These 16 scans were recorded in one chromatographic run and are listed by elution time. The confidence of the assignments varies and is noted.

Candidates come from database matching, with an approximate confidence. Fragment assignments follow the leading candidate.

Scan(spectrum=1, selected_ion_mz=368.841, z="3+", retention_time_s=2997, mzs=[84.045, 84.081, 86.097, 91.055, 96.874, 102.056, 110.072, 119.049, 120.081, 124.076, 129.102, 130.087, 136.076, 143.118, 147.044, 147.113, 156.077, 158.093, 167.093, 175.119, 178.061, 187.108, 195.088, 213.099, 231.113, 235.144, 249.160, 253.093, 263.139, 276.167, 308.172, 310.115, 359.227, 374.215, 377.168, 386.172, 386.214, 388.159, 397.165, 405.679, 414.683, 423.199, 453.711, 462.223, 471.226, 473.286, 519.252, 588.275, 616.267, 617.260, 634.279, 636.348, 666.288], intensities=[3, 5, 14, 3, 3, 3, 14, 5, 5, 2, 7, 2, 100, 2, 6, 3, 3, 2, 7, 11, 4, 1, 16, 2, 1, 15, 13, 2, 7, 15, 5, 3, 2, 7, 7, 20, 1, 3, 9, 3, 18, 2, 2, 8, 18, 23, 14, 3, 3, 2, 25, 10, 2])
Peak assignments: 175.119 (y1), 276.167 (y2), 519.252 (y5), 634.279 (y6), 386.172 (y7^2+), 414.683 (y8^2+), 471.226 (y9^2+), 158.093 (y1-NH3), 616.267 (y6-H2O), 377.168 (y7-H2O^2+), 405.679 (y8-H2O^2+), 249.160 (a2), 167.093 (internal GH-CO), 195.088 (internal GH), 253.093 (internal HN[Deamidated]), 308.172 (internal LGH), 310.115 (internal GHN[Deamidated]), 423.199 (internal LGHN[Deamidated]), 84.045 (Imm-E-H2O), 86.097 (Imm-L/I), 102.056 (Imm-E), 110.072 (Imm-H), 136.076 (Imm-Y)
Assignment: YLGHN[Deamidated]GGETR (98%)
PTMs: deamidation on N5
Theoretical neutral mass: 1103.4996 Da
Matched intensity: 68%
Backbone bonds with an ion: 7 of 9

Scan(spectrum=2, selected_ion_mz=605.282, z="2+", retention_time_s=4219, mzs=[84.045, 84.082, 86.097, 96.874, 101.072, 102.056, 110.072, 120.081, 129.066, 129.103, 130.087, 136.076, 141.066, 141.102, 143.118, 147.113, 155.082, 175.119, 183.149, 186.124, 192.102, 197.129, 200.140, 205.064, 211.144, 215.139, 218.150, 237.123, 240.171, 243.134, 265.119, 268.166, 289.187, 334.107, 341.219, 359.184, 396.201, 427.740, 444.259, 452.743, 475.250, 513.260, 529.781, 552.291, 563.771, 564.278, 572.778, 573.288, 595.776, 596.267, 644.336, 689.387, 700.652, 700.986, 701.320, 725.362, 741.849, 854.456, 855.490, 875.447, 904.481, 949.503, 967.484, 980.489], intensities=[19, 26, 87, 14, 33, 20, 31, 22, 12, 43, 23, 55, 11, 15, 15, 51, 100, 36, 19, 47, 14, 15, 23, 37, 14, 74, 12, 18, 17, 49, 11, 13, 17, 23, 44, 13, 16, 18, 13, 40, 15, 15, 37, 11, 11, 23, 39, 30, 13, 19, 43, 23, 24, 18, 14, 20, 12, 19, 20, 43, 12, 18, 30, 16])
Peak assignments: 147.113 (y1), 218.150 (y2), 289.187 (y3), 689.387 (y7), 875.447 (y9), 205.064 (b2), 334.107 (b3), 129.103 (y1-H2O), 130.087 (y1-NH3), 200.140 (y2-H2O), 141.066 (b2-CH4SO), 572.778 (prec-CH4SO^2+), 595.776 (prec-H2O^2+), 596.267 (prec-NH3^2+), 84.045 (Imm-E-H2O), 84.082 (Imm-K-NH3), 86.097 (Imm-L/I), 102.056 (Imm-E)
Assignment: M[Oxidation]GEGESALEAAK via the M+1 peak (99%)
PTMs: oxidation on M1
Theoretical neutral mass: 1207.5391 Da
Matched intensity: 31%
Backbone bonds with an ion: 6 of 11

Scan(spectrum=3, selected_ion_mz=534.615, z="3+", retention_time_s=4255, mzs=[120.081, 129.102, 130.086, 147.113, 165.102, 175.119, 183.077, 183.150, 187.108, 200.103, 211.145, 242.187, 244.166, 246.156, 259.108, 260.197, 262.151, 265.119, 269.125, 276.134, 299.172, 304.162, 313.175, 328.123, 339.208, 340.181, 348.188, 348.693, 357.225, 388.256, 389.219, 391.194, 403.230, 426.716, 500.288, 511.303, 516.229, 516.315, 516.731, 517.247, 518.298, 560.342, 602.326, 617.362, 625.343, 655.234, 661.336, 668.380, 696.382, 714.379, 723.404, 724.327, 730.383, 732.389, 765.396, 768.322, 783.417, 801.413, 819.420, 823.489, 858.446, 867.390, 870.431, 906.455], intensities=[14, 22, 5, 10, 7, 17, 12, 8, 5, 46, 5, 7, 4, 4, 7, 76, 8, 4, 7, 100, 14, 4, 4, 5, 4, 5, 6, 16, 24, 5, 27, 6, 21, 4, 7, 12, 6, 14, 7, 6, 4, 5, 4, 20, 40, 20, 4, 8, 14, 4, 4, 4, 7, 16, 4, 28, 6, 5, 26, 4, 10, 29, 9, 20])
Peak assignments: 175.119 (y1), 304.162 (y2), 403.230 (y3), 516.315 (y4), 617.362 (y5), 732.389 (y6), 819.420 (y7), 906.455 (y8), 357.225 (b3), 511.303 (b5), 625.343 (b6), 313.175 (b6^2+), 696.382 (b7), 348.693 (b7^2+), 783.417 (b8), 714.379 (y6-H2O), 801.413 (y7-H2O), 120.081 (b2-NH3^2+), 340.181 (b7-NH3^2+), 765.396 (b8-H2O), 426.716 (b9-H2O^2+), 668.380 (a7), 269.125 (internal PGN)
Assignment: RVTPGNASSDTIVER (99%)
PTMs: none
Theoretical neutral mass: 1600.8169 Da
Matched intensity: 36%
Backbone bonds with an ion: 11 of 14

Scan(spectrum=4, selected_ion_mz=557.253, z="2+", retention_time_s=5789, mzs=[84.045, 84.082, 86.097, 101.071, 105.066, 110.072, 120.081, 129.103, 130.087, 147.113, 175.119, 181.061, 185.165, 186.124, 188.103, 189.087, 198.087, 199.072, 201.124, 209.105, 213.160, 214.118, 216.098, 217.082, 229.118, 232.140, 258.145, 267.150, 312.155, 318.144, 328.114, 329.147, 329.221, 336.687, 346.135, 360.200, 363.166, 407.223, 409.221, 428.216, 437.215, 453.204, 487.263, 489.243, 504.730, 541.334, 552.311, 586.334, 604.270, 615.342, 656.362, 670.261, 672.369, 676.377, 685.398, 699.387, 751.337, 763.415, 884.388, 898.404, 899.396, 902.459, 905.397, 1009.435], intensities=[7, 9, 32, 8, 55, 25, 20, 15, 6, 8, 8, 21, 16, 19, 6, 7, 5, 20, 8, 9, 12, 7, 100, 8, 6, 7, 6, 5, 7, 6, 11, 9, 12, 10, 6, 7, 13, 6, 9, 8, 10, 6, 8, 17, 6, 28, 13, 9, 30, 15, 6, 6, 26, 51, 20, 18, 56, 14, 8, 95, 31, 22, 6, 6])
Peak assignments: 175.119 (y1), 232.140 (y2), 360.200 (y3), 489.243 (y4), 604.270 (y5), 751.337 (y6), 898.404 (y7), 216.098 (b2), 363.166 (b3), 1009.435 (y8-NH3), 504.730 (y8-H2O^2+), 198.087 (b2-H2O), 199.072 (b2-NH3), 188.103 (a2), 84.045 (Imm-E-H2O), 101.071 (Imm-Q), 120.081 (Imm-F)
Assignment: SQFFDEQGR (99%)
PTMs: none
Theoretical neutral mass: 1112.4887 Da
Matched intensity: 39%
Backbone bonds with an ion: 7 of 8

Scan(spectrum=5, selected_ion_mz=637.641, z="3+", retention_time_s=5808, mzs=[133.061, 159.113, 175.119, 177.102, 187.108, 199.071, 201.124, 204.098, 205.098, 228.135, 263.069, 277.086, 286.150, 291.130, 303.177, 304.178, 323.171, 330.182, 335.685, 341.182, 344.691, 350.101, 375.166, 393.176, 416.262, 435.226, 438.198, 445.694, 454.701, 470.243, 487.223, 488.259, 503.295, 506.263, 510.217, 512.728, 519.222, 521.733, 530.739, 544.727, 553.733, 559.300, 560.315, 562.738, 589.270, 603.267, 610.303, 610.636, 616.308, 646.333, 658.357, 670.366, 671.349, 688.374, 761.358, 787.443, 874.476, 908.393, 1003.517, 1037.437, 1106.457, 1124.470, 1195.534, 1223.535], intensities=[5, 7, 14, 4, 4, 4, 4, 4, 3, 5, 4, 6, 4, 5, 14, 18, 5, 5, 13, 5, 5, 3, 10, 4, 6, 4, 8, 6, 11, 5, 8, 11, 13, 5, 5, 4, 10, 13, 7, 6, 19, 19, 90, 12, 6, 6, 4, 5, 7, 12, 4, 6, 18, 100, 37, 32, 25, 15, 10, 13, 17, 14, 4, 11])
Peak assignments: 175.119 (y1), 303.177 (y2), 416.262 (y3), 503.295 (y4), 560.315 (y5), 688.374 (y6), 344.691 (y6^2+), 787.443 (y7), 874.476 (y8), 1003.517 (y9), 304.178 (b2), 488.259 (b4), 559.300 (b5), 646.333 (b6), 761.358 (b7), 908.393 (b8), 454.701 (b8^2+), 1037.437 (b9), 519.222 (b9^2+), 1124.470 (b10), 562.738 (b10^2+), 1223.535 (b11), 286.150 (y2-NH3), 670.366 (y6-H2O), 671.349 (y6-NH3), 335.685 (y6-H2O^2+), 445.694 (b8-H2O^2+), 510.217 (b9-H2O^2+), 1106.457 (b10-H2O), 553.733 (b10-H2O^2+), 603.267 (b11-H2O^2+), 616.308 (prec-CH4SO^3+), 159.113 (internal SV-CO), 187.108 (internal SV), 201.124 (internal SI), 228.135 (internal VQ), 263.069 (internal DM[Oxidation]), 277.086 (internal M[Oxidation]E), 350.101 (internal SDM[Oxidation])
Assignment: RFPSASDM[Oxidation]ESVQGSIQR (99%)
PTMs: oxidation on M8
Theoretical neutral mass: 1909.8952 Da
Matched intensity: 82%
Backbone bonds with an ion: 14 of 16

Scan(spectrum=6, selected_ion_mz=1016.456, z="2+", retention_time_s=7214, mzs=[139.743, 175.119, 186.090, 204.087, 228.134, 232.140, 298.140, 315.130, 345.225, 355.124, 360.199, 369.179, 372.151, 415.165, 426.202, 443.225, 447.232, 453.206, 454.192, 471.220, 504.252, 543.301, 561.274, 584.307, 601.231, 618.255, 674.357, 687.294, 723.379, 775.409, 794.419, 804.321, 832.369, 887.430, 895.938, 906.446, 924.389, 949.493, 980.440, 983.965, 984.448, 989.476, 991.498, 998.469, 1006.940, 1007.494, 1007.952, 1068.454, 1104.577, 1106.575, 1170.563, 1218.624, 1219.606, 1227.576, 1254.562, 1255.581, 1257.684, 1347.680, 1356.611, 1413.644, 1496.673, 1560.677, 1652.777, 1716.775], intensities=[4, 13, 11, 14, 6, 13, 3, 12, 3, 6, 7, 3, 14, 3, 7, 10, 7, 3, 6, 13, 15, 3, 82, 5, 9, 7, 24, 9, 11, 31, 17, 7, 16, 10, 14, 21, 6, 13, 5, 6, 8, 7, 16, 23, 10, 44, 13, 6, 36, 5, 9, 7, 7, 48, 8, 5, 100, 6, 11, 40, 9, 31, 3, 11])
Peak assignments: 175.119 (y1), 232.140 (y2), 360.199 (y3), 447.232 (y4), 504.252 (y5), 561.274 (y6), 674.357 (y7), 775.409 (y8), 906.446 (y9), 1007.494 (y10), 1170.563 (y11), 1227.576 (y12), 1356.611 (y13), 1413.644 (y14), 1560.677 (y15), 1716.775 (y17), 186.090 (b2), 315.130 (b3), 372.151 (b4), 471.220 (b5), 618.255 (b6), 804.321 (b8), 989.476 (y10-H2O), 1496.673 (y15-CH4SO), 1652.777 (y17-CH4SO), 355.124 (b4-NH3), 453.206 (b5-H2O), 454.192 (b5-NH3), 601.231 (b6-NH3), 443.225 (a5), 1006.940 (prec-H2O^2+), 228.134 (internal IGG)
Assignment: NAEGVM[Oxidation]GEGYTMTIGGSQGR via the M+1 peak (99%)
PTMs: oxidation on M6
Theoretical neutral mass: 2029.8833 Da
Matched intensity: 58%
Backbone bonds with an ion: 18 of 19

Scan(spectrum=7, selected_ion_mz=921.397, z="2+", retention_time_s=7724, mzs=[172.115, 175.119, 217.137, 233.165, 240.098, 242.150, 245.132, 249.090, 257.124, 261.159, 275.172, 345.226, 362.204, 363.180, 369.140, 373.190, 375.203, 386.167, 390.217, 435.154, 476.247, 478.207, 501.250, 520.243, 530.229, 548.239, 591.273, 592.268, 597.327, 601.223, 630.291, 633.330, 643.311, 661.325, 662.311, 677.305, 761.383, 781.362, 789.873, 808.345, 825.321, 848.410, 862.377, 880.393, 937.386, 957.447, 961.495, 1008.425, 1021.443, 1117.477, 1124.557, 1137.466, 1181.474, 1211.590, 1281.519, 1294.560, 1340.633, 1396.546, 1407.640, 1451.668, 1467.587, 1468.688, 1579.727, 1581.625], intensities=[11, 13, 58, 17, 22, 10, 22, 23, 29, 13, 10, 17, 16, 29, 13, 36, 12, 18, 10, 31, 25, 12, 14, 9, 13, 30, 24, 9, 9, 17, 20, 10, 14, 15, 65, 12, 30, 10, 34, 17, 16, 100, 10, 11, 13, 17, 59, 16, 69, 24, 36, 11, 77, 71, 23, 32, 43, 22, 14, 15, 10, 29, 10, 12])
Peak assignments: 175.119 (y1), 345.226 (y3), 677.305 (y6), 808.345 (y7), 937.386 (y8), 1008.425 (y9), 1137.466 (y10), 1281.519 (y12), 1396.546 (y13), 1467.587 (y14), 1581.625 (y15), 261.159 (b2), 375.203 (b3), 233.165 (a2)
Assignment: IFNADGSEAEMC[Carbamidomethyl]GN[Deamidated]GIR (90%)
PTMs: carbamidomethylation on C12 and deamidation on N14
Theoretical neutral mass: 1840.7720 Da
Matched intensity: 14%
Backbone bonds with an ion: 11 of 16

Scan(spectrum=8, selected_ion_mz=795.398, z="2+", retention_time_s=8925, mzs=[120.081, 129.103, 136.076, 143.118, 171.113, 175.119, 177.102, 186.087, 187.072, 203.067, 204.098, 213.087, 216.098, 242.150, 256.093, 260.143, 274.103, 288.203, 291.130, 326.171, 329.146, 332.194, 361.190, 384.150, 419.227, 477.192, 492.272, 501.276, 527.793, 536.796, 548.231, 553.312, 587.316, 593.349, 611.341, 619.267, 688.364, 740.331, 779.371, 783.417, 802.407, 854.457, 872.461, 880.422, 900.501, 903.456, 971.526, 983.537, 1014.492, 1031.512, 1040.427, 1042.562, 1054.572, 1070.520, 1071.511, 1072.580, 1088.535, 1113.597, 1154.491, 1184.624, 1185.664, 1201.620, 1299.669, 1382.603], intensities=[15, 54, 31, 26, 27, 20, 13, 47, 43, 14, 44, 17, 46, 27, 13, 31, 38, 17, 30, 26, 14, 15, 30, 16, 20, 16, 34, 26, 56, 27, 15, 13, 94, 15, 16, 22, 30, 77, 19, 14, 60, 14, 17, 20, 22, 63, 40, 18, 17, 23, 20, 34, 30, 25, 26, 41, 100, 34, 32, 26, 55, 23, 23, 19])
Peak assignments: 204.098 (y2), 291.130 (y3), 477.192 (y5), 548.231 (y6), 619.267 (y7), 260.143 (b2), 361.190 (b3), 872.461 (b8), 971.526 (b9), 1042.562 (b10), 1113.597 (b11), 1184.624 (b12), 1299.669 (b13), 186.087 (y2-H2O), 187.072 (y2-NH3), 274.103 (y3-NH3), 553.312 (b5-H2O), 783.417 (b7-H2O), 242.150 (internal AVA), 329.146 (internal AAAD), 611.341 (internal PLTEAV)
Assignment: MKTPLTEAVAAADSQG (99%)
PTMs: none
Theoretical neutral mass: 1588.7767 Da
Matched intensity: 30%
Backbone bonds with an ion: 9 of 15

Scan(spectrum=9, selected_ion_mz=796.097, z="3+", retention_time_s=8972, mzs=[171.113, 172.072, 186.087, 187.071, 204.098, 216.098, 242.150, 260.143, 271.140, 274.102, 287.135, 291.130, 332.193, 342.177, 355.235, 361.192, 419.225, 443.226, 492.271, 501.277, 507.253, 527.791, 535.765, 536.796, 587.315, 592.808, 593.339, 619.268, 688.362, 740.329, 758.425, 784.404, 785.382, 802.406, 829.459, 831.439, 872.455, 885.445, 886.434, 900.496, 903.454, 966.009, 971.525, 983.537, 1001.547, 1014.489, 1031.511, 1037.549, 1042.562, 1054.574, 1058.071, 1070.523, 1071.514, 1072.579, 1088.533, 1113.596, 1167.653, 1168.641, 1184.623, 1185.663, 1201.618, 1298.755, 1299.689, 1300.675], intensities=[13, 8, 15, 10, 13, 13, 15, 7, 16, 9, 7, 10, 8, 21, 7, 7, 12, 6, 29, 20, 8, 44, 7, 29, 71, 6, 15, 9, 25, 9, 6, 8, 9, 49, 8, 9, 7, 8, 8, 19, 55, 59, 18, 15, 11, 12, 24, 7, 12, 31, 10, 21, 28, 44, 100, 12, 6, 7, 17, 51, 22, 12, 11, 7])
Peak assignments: 332.193 (y4), 419.225 (y5), 587.315 (y7), 688.362 (y8), 802.406 (y9), 903.454 (y10), 1031.511 (y11), 1088.533 (y12), 1201.618 (y13), 171.113 (b2), 242.150 (b3), 355.235 (b4), 758.425 (b7), 829.459 (b8), 900.496 (b9), 1001.547 (b10), 501.277 (b10^2+), 1072.579 (b11), 536.796 (b11^2+), 1185.663 (b12), 593.339 (b12^2+), 1298.755 (b13), 785.382 (y9-NH3), 885.445 (y10-H2O), 886.434 (y10-NH3), 443.226 (y10-H2O^2+), 1014.489 (y11-NH3), 507.253 (y11-H2O^2+), 1070.523 (y12-H2O), 1071.514 (y12-NH3), 535.765 (y12-H2O^2+), 983.537 (b10-H2O), 492.271 (b10-H2O^2+), 1054.574 (b11-H2O), 527.791 (b11-H2O^2+), 1167.653 (b12-H2O), 1168.641 (b12-NH3), 186.087 (internal GQ), 216.098 (internal TN), 287.135 (internal GQT)
Assignment: AVAIMK[Carbamidomethyl]SAATALIGQTNTPASGGAK (55%); alternatively AVAIM[Carbamidomethyl]KSAATALIGQTNTPASGGAK (20%)
The peaks do not settle the modification site.

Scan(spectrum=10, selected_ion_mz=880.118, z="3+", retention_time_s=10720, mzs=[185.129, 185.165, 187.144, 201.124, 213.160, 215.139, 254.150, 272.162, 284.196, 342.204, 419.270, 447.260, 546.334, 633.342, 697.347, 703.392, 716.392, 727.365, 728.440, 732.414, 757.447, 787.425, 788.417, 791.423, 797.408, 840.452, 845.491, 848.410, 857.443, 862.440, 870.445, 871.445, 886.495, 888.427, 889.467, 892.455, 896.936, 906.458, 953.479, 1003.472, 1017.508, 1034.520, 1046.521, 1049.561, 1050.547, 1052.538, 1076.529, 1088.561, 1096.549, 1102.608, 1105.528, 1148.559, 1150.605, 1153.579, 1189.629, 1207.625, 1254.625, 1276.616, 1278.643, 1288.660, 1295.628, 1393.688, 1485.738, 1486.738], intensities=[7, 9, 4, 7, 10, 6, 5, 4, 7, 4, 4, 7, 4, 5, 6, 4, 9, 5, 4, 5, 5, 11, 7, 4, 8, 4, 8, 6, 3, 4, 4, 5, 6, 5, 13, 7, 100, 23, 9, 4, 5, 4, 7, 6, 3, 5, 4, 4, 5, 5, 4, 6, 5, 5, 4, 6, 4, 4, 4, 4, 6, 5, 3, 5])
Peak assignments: 892.455 (y8), 1254.625 (y11), 848.410 (y15^2+), 896.936 (y16^2+), 953.479 (y17^2+), 1046.521 (y18^2+), 213.160 (b2), 284.196 (b3), 447.260 (b4), 546.334 (b5), 732.414 (b6), 845.491 (b7), 1088.561 (b19^2+), 888.427 (y16-NH3^2+), 185.165 (a2), 419.270 (a4), 185.129 (internal LA)
Assignment: VLAYVWLPPEQSPQHPYLGEASR via the M+1 peak (90%)
PTMs: none
Theoretical neutral mass: 2636.3387 Da
Matched intensity: 44%
Backbone bonds with an ion: 10 of 22

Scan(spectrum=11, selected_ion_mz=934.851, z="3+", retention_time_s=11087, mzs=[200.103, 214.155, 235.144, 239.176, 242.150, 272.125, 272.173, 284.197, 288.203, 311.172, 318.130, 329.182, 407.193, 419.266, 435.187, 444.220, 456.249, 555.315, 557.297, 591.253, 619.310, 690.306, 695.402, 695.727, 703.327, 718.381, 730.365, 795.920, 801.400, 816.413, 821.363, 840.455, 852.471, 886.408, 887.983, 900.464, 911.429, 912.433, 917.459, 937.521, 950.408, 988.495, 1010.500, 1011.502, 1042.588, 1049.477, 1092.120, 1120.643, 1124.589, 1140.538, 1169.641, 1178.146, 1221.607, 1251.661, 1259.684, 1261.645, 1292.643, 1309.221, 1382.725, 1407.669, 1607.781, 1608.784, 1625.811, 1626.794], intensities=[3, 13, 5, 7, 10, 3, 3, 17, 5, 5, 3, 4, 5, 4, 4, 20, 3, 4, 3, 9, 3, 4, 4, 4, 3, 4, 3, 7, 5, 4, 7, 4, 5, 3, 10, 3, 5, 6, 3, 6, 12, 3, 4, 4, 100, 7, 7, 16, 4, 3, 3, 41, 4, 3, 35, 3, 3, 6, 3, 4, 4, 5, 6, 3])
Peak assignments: 288.203 (y2), 795.920 (y14^2+), 852.471 (y15^2+), 887.983 (y16^2+), 937.521 (y17^2+), 1042.588 (y19^2+), 1092.120 (y20^2+), 1120.643 (y21^2+), 1178.146 (y22^2+), 1259.684 (y23^2+), 1309.221 (y24^2+), 284.197 (b3), 619.310 (b6), 718.381 (b7), 1169.641 (y22-NH3^2+), 200.103 (internal AQ), 242.150 (internal ALG), 272.125 (internal N[Deamidated]GV), 435.187 (internal VYN[Deamidated]G)
Assignment: LAVYN[Deamidated]GVPLVALGAQPENLPNRPEIR via the M+1 peak (90%)
PTMs: deamidation on N5
Theoretical neutral mass: 2800.5236 Da
Matched intensity: 56%
Backbone bonds with an ion: 11 of 25

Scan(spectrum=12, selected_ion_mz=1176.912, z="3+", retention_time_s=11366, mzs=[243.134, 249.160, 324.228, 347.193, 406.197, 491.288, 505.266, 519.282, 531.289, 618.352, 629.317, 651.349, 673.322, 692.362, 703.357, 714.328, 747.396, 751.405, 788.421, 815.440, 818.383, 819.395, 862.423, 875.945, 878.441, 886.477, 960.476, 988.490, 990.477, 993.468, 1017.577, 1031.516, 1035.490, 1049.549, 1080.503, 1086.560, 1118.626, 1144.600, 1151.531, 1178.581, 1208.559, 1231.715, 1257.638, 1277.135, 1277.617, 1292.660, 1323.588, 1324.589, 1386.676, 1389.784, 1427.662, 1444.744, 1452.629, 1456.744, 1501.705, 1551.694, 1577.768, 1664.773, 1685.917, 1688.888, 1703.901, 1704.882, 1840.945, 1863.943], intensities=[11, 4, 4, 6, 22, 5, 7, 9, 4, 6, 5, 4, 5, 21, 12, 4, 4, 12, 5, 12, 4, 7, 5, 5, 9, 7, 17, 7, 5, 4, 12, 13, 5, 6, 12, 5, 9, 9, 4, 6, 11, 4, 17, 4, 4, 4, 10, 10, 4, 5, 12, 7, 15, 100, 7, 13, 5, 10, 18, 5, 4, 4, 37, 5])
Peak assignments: 703.357 (y6), 818.383 (y7), 988.490 (y9), 1257.638 (y12), 629.317 (y12^2+), 1386.676 (y13), 1501.705 (y14), 1664.773 (y15), 1427.662 (b13), 714.328 (b13^2+), 819.395 (b15^2+), 875.945 (b16^2+), 1863.943 (b17)
Assignment: ALIDNPQRGDEAM[Oxidation]PLLLYDEPTAGLDPVAC[Carbamidomethyl]TR via the M+1 peak (85%)
PTMs: oxidation on M13 and carbamidomethylation on C30
Theoretical neutral mass: 3526.7072 Da
Matched intensity: 16%
Backbone bonds with an ion: 10 of 31

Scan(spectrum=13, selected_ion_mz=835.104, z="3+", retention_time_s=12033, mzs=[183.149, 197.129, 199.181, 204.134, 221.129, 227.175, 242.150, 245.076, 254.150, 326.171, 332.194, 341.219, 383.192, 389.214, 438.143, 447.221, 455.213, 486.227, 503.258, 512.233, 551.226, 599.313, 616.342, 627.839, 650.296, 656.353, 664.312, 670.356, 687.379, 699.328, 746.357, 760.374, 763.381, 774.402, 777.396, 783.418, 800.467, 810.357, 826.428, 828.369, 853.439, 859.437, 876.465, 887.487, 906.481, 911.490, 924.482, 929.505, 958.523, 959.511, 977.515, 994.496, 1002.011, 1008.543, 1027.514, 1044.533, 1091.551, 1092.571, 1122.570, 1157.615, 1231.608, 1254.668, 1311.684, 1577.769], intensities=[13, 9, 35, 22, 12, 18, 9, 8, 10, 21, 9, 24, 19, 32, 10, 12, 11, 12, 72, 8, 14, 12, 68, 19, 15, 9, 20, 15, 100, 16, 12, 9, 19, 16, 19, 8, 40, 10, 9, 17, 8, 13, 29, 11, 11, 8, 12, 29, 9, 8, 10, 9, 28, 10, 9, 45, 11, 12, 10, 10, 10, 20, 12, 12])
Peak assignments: no ion series assigned
Assignment: not identified

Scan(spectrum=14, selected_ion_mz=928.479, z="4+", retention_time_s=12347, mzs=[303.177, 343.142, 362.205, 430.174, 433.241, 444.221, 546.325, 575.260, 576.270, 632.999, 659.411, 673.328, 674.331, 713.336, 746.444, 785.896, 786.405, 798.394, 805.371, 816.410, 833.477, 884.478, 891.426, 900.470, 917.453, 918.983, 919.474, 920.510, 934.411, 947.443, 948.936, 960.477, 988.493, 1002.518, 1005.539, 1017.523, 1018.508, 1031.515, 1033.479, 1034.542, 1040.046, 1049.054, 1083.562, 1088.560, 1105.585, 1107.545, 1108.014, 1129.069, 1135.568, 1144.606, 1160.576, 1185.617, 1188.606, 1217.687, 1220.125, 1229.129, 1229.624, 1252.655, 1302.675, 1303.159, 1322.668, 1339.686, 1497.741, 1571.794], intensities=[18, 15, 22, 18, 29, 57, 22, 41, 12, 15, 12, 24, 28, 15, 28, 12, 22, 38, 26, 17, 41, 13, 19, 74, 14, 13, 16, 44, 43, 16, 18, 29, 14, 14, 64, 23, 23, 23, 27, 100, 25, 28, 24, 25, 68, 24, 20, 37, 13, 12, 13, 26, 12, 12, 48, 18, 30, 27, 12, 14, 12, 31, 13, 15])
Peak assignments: 362.205 (y4), 433.241 (y5), 546.325 (y6), 659.411 (y7), 746.444 (y8), 833.477 (y9), 920.510 (y10), 1034.542 (y11), 1105.585 (y12), 1252.655 (y13), 1339.686 (y14), 798.394 (b8), 900.470 (b17^2+), 632.999 (b18^3+), 1005.539 (b19^2+), 1049.054 (b20^2+), 1129.069 (b21^2+), 1185.617 (b22^2+), 1229.129 (b23^2+), 988.493 (b28^3+), 1017.523 (y11-NH3), 1088.560 (y12-NH3), 1322.668 (y14-NH3), 1040.046 (b20-H2O^2+), 1220.125 (b23-H2O^2+), 1229.624 (b23^2+ isotope)
Assignment: DKGPEGTIPGQLILHNEPISC[Carbamidomethyl]LSFANSSSLLASGAK via the M+2 peak (90%)
PTMs: carbamidomethylation on C21
Theoretical neutral mass: 3707.8829 Da
Matched intensity: 54%
Backbone bonds with an ion: 17 of 35

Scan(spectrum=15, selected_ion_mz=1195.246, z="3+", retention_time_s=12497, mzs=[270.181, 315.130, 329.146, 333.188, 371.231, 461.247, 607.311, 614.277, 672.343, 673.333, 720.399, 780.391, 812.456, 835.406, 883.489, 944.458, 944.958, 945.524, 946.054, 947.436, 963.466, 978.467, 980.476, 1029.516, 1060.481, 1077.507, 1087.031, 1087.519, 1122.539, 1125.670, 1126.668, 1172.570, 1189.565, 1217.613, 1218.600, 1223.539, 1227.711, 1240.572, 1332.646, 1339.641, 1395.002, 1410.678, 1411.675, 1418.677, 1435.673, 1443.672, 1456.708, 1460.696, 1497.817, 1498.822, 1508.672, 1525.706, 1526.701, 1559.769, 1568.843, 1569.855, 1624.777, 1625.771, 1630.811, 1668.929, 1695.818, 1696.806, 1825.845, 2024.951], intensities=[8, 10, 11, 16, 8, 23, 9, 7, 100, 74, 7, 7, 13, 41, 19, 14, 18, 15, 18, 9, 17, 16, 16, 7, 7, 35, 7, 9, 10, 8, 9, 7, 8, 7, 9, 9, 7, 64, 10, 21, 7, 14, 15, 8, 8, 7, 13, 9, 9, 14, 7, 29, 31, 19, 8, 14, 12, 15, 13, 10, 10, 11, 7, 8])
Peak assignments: no ion series assigned
Assignment: not identified

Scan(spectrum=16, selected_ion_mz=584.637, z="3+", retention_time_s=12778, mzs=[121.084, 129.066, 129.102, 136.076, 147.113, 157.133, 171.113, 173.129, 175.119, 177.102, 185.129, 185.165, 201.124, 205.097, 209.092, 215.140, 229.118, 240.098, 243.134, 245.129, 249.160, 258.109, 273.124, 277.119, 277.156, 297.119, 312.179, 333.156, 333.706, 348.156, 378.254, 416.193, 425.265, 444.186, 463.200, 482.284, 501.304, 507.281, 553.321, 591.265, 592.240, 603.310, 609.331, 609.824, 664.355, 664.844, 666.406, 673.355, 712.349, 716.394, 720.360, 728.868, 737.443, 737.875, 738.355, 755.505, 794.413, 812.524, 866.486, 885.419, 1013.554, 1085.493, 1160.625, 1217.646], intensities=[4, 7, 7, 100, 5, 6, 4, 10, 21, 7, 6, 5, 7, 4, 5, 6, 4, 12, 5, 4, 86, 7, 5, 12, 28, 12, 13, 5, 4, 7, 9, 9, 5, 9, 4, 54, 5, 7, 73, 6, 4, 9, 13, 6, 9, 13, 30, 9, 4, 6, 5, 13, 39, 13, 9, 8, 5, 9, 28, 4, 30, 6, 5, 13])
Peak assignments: 175.119 (y1), 312.179 (y2), 425.265 (y3), 482.284 (y4), 553.321 (y5), 666.406 (y6), 333.706 (y6^2+), 737.443 (y7), 866.486 (y8), 1013.554 (y9), 507.281 (y9^2+), 1160.625 (y10), 1217.646 (y11), 609.331 (y11^2+), 673.355 (y12^2+), 737.875 (y13^2+), 794.413 (y14^2+), 277.156 (b2), 738.355 (b6), 885.419 (b7), 1085.493 (b9), 664.355 (y12-H2O^2+), 664.844 (y12-NH3^2+), 728.868 (y13-H2O^2+), 249.160 (a2), 129.066 (internal AG), 157.133 (internal AL-CO), 171.113 (internal GL), 177.102 (internal GF-CO), 185.129 (internal AL), 205.097 (internal GF), 215.140 (internal LE-CO), 240.098 (internal EQ-H2O), 243.134 (internal LE), 258.109 (internal EQ), 277.119 (internal FE), 333.156 (internal QGF), 348.156 (internal FEA), 136.076 (Imm-Y)
Assignment: YLEQGFFEALAGLHR via the M+1 peak (99%)
PTMs: none
Theoretical neutral mass: 1749.8839 Da
Matched intensity: 82%
Backbone bonds with an ion: 14 of 14

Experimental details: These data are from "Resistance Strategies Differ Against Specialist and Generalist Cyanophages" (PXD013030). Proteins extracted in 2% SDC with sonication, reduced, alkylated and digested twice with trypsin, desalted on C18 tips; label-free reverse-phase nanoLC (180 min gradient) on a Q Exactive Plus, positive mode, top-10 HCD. Sample conditions: organism: Synechococcus; treatment: cyanophage infection. Protein cleavage by trypsin. The method of fragmentation was HCD.